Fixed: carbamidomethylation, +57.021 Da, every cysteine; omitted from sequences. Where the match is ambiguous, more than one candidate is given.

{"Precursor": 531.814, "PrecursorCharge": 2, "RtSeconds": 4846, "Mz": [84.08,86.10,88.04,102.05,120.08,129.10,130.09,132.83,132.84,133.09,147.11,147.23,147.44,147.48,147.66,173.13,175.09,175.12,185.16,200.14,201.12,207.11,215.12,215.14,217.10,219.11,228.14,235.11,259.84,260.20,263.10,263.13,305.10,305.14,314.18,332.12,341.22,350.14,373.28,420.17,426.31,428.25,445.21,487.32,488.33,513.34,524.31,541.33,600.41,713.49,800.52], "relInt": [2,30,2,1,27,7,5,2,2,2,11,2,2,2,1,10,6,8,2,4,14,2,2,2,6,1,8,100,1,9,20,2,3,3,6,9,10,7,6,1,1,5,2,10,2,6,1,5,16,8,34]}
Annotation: [(147.11, "y1 +K"), (260.20, "y2 +L"), (373.28, "y3 +L"), (487.32, "y4 +N"), (600.41, "y5 +I"), (713.49, "y6 +L"), (800.52, "y7 +S"), (263.10, "b2 +DF"), (350.14, "b3 +S"), (129.10, "y1-H2O"), (130.09, "y1-NH3"), (332.12, "b3-H2O"), (445.21, "b4-H2O"), (88.04, "a1"), (235.11, "a2"), (173.13, "internal SL-CO"), (200.14, "internal IN-CO"), (201.12, "internal SL"), (228.14, "internal IN"), (341.22, "internal LIN"), (428.25, "internal SLIN"), (84.08, "immonium K-NH3"), (86.10, "immonium L/I"), (120.08, "immonium F")]
Peptide call: DFSLINLLK, 0.99
Modified residues: none
Elemental formula: C50H83N11O14
Theoretical neutral mass: 1061.6121 Da
Matched intensity: 83%
Backbone bonds with an ion: 7 of 8
Taxon: Psylliodes chrysocephalus
Neutral mass: 1061.613 Da
Residues whose order the peaks leave open: D1-F2

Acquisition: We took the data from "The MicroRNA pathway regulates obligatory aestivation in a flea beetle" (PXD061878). The sample derives from Psylliodes chrysocephalus. The sample: material: whole body, adult females (pool of 4). The peptides come from proteins digested with trypsin. The measurements used Q Exactive as the mass spectrometer and HCD for fragmentation.